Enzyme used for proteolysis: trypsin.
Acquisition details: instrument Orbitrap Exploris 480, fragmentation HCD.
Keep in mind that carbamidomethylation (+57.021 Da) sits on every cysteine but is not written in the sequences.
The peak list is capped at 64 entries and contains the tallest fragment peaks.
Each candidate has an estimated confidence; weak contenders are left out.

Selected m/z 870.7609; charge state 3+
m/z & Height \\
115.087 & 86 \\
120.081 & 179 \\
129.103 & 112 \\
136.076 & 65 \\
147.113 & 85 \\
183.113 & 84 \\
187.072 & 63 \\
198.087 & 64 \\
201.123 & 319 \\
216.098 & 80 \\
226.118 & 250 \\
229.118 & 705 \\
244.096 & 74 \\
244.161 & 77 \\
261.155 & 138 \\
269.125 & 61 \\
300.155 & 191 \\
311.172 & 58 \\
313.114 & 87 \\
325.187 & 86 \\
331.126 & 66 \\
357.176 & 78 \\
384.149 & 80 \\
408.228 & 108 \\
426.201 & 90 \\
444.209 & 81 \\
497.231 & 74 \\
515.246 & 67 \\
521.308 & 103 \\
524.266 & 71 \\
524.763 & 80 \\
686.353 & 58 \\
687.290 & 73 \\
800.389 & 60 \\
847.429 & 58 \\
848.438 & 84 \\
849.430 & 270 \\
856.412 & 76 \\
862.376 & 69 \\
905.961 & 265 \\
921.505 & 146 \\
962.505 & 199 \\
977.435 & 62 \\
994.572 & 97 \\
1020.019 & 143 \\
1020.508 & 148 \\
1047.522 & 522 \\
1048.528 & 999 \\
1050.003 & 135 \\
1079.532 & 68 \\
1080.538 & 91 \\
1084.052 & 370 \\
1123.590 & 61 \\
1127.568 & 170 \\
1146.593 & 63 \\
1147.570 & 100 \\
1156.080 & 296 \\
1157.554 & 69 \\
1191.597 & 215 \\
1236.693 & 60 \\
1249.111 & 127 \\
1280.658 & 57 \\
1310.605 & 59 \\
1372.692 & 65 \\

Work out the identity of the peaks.
147.113: y1 +K
261.155: y2 +N
408.228: y3 +F
521.308: y4 +L
921.505: y8
1280.658: y11 +PFD
849.430: y14^2 +TCR
905.961: y15^2 +I
962.505: y16^2 +I
1020.019: y17^2 +D
1048.528: y18^2 +G
1084.052: y19^2 +A
1127.568: y20^2 +S
1156.080: y21^2 +G
1191.597: y22^2 +A
1249.111: y23^2 +D
229.118: b2 +LD
300.155: b3 +A
357.176: b4 +G
444.209: b5 +S
515.246: b6 +A
687.290: b8 +GD
800.389: b9 +I
129.103: y1-H2O
1147.570: y21-NH3^2
426.201: b5-H2O
497.231: b6-H2O
201.123: a2
187.072: internal-DA
198.087: internal-AGS-H2O
216.098: internal-AGS
331.126: internal-DAGS
120.081: Imm-F

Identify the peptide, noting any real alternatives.
LDAGSAGDIITCRPFDASLELFNK
Confidence: highly likely, 90%
Not ruled out: none

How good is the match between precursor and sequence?
The theoretical m/z is 870.7671, which gives an error of -7.2 ppm.